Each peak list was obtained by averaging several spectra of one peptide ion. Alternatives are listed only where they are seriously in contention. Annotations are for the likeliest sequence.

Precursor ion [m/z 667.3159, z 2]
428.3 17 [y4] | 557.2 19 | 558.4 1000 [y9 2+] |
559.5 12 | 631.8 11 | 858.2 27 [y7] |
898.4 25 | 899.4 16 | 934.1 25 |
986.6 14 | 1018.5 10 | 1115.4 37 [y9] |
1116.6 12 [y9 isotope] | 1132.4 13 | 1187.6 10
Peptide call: AFPC(+57.02)WDEPALK - 99%
Modified residues: carbamidomethylation on C4
Chemical formula: C62H88N14O17S
Bond coverage: 3 of 10
Taxon: Schizosaccharomyces pombe

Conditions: Sampled organism(s): Schizosaccharomyces pombe. Ion dissociation was performed by CID. Fragment masses are of low resolution, good to about 0.5 m/z.